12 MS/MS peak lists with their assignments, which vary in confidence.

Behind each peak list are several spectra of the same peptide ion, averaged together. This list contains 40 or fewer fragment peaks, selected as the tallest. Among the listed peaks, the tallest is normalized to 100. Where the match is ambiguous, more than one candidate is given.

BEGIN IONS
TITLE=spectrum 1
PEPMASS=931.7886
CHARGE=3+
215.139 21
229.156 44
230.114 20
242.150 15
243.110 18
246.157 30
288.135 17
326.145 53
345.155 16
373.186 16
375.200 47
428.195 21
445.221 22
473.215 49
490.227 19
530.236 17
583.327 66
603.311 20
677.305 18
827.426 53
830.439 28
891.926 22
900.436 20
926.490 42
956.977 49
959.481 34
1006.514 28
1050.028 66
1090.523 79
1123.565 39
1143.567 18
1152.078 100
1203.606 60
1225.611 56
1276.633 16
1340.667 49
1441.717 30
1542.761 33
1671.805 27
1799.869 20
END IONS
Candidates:
  GGAGTFGFSVLQETTHLMENLLDEAR (99%)
Annotation:
246.157 y2
375.200 y3
490.227 y4
603.311 y5
830.439 y7
959.481 y8
1090.523 y9
1203.606 y10
1340.667 y11
1441.717 y12
1542.761 y13
1671.805 y14
1799.869 y15
900.436 y15++
956.977 y16++
1006.514 y17++
1050.028 y18++
1123.565 y19++
1152.078 y20++
1225.611 y21++
243.110 b4
891.926 y15-NH3++
326.145 b5-H2O
473.215 b6-H2O
530.236 b7-H2O
677.305 b8-H2O
1143.567 b22-H2O++
230.114 int AGT
242.150 int LQ

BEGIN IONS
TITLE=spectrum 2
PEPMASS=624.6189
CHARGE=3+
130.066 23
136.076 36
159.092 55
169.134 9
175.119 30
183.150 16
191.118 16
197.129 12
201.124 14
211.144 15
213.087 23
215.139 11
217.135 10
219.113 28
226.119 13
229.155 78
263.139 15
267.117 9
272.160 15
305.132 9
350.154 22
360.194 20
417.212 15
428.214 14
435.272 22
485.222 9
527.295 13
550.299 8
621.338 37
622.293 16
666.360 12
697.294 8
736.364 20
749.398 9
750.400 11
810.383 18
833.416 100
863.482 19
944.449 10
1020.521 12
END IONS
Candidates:
  FAMYPDWQPDADFIR (99%)
Annotation:
175.119 y1
435.272 y3
550.299 y4
621.338 y5
736.364 y6
833.416 y7
417.212 y7++
219.113 b2
350.154 b3
944.449 y8-NH3
191.118 a2
213.087 int PD
226.119 int QP
136.076 immonium Y
159.092 immonium W

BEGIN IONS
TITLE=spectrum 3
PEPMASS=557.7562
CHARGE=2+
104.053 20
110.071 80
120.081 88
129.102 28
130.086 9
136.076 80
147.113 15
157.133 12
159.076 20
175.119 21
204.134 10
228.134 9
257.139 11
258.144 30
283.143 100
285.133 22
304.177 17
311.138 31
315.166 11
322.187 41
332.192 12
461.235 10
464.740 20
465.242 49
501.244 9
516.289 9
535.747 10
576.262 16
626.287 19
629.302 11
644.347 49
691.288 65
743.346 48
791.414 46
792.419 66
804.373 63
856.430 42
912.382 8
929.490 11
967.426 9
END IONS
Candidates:
  FYIN(+0.98)DEQGK (99%)
Annotation:
147.113 y1
204.134 y2
332.192 y3
461.235 y4
576.262 y5
691.288 y6
804.373 y7
967.426 y8
311.138 b2
129.102 y1-H2O
130.086 y1-NH3
315.166 y3-NH3
283.143 a2
120.081 immonium F
136.076 immonium Y

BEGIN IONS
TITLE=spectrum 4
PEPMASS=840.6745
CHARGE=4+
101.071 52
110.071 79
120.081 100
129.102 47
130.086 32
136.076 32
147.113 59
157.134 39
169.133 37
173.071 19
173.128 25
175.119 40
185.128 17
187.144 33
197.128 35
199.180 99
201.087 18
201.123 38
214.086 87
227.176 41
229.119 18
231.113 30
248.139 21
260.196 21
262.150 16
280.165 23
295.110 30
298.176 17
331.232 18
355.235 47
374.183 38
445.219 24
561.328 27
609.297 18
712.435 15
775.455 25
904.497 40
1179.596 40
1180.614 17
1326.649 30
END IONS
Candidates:
  FM(+15.99)AQMLTHIAGDKPVTILTATSGDTGAAVAHAF (55%)
Annotation:
374.183 y3
445.219 y4
295.110 b2
609.297 b11++
231.113 b2-CH4SO
280.165 int PVT-H2O
298.176 int PVT
101.071 immonium Q
110.071 immonium H
120.081 immonium F

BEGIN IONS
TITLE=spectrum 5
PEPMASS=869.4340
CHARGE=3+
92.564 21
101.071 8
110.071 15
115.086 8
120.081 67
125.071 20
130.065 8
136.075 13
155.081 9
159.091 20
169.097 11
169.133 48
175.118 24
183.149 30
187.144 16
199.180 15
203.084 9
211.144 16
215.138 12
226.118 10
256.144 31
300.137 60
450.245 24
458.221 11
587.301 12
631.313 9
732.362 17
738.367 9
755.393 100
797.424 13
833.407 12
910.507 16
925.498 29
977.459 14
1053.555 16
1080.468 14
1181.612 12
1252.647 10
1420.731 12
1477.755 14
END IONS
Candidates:
  GGVPVCWPWFGPAAQQGLPAHGFAR (90%)
Annotation:
175.118 y1
450.245 y4
587.301 y5
755.393 y7
925.498 y9
1053.555 y10
1181.612 y11
1252.647 y12
1420.731 y14
1477.755 y15
738.367 y7-NH3
155.081 int GP
169.097 int PA
183.149 int LP-CO
203.084 int VC
211.144 int LP
226.118 int GPA
300.137 int PVC
101.071 immonium Q
110.071 immonium H
120.081 immonium F
159.091 immonium W

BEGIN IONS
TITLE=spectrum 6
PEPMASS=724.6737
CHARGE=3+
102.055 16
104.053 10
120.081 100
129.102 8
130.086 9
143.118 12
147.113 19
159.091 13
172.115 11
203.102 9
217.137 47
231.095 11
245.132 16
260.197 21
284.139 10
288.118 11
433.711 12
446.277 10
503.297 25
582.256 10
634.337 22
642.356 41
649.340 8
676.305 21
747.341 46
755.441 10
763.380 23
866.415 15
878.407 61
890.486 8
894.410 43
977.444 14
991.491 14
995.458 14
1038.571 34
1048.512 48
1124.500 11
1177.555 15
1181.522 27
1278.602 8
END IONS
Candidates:
  FNREEAFTEGLDEMGWLK (99%)
Annotation:
147.113 y1
260.197 y2
446.277 y3
503.297 y4
634.337 y5
763.380 y6
878.407 y7
991.491 y8
1048.512 y9
1177.555 y10
1278.602 y11
676.305 b5
747.341 b6
894.410 b7
995.458 b8
1124.500 b9
1181.522 b10
129.102 y1-H2O
130.086 y1-NH3
977.444 b8-H2O
582.256 b10-H2O++
866.415 a7
203.102 int TE-CO
231.095 int TE
288.118 int TEG
102.055 immonium E
104.053 immonium M
120.081 immonium F
159.091 immonium W

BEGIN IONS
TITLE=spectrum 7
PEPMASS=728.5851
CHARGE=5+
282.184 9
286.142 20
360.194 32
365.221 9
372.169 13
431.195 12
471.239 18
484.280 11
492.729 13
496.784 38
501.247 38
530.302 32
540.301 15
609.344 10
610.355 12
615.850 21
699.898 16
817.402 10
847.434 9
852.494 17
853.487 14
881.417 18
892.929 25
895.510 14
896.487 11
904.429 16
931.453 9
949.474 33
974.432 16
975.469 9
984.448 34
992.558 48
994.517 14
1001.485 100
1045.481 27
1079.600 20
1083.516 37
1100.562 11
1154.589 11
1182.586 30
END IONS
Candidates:
  FSHVPYDGAAPAITGLLGGHIEAVSVSPGEVINHVK (60%)
Annotation:
895.510 y8
992.558 y9
496.784 y9++
1079.600 y10
540.301 y10++
372.169 b3
471.239 b4
974.432 b9
1045.481 b10
282.184 int PAI
286.142 int GEV
360.194 int VPY

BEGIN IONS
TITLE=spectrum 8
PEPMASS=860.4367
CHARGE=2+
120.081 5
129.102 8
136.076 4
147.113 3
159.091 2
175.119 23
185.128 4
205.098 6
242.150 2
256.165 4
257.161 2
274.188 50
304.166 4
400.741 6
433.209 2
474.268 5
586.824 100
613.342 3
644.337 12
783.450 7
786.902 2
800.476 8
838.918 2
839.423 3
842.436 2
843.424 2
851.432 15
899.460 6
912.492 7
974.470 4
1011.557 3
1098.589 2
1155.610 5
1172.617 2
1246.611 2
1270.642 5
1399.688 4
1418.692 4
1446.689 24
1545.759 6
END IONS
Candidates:
  FGVEDGSVEGLRAEVR (99%)
Annotation:
175.119 y1
274.188 y2
474.268 y4
800.476 y7
586.824 y11++
644.337 y12++
786.902 y15++
205.098 b2
304.166 b3
433.209 b4
1246.611 b12
1446.689 b14
1545.759 b15
257.161 y2-NH3
613.342 y5-NH3
783.450 y7-NH3
912.492 y8-NH3
1011.557 y9-NH3
1098.589 y10-NH3
1155.610 y11-NH3
1270.642 y12-NH3
1399.688 y13-NH3
1418.692 a14
851.432 precursor-H2O++
120.081 immonium F

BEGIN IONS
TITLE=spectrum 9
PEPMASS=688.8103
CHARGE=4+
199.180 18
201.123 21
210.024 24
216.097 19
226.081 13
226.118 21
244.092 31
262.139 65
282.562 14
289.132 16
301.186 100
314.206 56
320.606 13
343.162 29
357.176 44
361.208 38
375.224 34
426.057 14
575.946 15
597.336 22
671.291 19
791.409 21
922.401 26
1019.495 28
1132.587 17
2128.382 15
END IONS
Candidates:
  GEEDDTSGHYLRDSAQEAGHHVVDK (60%)
Annotation:
262.139 y2
361.208 y3
597.336 y5
791.409 y7

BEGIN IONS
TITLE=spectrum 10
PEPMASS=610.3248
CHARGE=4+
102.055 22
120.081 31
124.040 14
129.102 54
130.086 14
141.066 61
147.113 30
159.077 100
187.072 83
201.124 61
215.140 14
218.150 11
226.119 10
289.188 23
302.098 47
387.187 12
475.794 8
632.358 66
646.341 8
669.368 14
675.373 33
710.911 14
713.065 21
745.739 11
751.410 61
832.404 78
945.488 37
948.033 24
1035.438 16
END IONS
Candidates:
  GEDIEPLRLEVNKLGEELDAAK (90%)
Annotation:
147.113 y1
218.150 y2
289.188 y3
646.341 y6
832.404 y8
945.488 y9
948.033 y17++
632.358 y17+++
675.373 y18+++
713.065 y19+++
751.410 y20+++
187.072 b2
302.098 b3
129.102 y1-H2O
130.086 y1-NH3
201.124 y2-NH3
387.187 y4-NH3
159.077 a2
102.055 immonium E

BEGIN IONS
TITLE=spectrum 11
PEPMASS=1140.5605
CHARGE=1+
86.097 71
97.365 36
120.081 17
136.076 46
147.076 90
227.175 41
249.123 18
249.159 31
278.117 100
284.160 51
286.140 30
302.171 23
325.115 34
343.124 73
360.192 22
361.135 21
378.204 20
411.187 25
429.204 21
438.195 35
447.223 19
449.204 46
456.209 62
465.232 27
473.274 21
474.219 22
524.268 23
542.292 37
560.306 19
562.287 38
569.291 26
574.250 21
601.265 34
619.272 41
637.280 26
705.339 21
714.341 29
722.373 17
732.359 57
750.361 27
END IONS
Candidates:
  GDSTIYLLMQ (99%)
Annotation:
147.076 y1
278.117 y2
361.135 b4
474.219 b5
637.280 b6
750.361 b7
456.209 b5-H2O
619.272 b6-H2O
732.359 b7-H2O
722.373 a7
284.160 int STI-H2O
302.171 int STI
360.192 int TIY-H2O
378.204 int TIY
465.232 int STIY
86.097 immonium L/I
136.076 immonium Y

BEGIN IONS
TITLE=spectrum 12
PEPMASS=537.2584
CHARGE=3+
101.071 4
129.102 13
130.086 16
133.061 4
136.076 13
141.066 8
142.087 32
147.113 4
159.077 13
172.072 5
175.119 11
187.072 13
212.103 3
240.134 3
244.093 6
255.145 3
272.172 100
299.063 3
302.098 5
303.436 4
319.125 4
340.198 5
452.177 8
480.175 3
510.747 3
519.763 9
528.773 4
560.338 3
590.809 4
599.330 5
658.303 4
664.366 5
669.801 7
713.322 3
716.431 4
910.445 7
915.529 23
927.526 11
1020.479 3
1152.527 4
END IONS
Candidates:
  GEDQPNKKYYDPR (99%)
Annotation:
175.119 y1
272.172 y2
713.322 y5
590.809 y9++
187.072 b2
302.098 b3
669.801 b11++
255.145 y2-NH3
159.077 a2
212.103 int PN
244.093 int DQ
340.198 int PNK
101.071 immonium Q
136.076 immonium Y

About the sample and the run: Derived from Escherichia coli. The data were collected using HCD fragmentation.